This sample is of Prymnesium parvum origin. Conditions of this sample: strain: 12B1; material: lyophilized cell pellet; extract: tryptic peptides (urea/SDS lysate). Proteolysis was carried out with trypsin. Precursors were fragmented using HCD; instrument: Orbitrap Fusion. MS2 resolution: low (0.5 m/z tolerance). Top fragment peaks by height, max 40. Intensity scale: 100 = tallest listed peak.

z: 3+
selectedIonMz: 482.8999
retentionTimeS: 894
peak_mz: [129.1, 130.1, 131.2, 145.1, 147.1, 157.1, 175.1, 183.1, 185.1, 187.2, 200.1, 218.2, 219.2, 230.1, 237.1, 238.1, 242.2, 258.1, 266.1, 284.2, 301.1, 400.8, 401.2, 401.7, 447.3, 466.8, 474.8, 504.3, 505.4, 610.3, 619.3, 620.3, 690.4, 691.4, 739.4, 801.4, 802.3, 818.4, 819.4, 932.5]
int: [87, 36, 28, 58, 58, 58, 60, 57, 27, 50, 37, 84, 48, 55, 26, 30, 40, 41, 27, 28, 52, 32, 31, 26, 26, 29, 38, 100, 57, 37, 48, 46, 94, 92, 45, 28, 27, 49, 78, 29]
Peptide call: GSNDAALQADGSGKR (confident, 99%)
Mods: none
Calculated monoisotopic mass: 1445.6859 Da
Precursor mass error: -5.5 ppm
Intensity explained: 27%
Source protein: Uncharacterized protein (AB1Y20_011608, A0AB34IHX1)
Species: Prymnesium parvum
Observed mass: 1445.678 Da
Labelled peaks: 145.1 (b2+), 157.1 (y1-H2O+), 175.1 (y1+), 447.3 (y4+), 504.3 (y5+), 619.3 (y6+), 690.4 (y7+), 801.4 (y8-NH3+), 818.4 (y8+)